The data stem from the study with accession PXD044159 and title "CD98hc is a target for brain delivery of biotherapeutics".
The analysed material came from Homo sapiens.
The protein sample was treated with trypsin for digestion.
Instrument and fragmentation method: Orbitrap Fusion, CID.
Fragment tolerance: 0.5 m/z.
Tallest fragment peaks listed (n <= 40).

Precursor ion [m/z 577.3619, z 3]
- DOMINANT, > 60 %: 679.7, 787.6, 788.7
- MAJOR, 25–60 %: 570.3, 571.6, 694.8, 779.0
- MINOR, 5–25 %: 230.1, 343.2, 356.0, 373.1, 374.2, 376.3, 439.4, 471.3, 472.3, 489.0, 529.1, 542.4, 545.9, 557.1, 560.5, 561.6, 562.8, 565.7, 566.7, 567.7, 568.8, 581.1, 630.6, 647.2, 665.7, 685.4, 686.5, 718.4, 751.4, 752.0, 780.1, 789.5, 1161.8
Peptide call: (tmt)-LQVPSVFK(tmt)PTR 0.98
Chemical formula: C75[13C]8H138N18[15N]2O19; Calculated monoisotopic mass: 1729.0656 Da; Observed mass: 1729.064 Da
Peak assignments:
- b1, 343.2
- y3, 373.1
- y5^2, 439.4
- b2, 471.3
- y6^2, 489.0
- a3, 542.4
- b3, 570.3
- p-18^3, 571.6
- y8^2, 581.1
- y9^2, 630.6
- b8^2, 679.7
- y10-18^2, 685.4
- y10^2, 694.8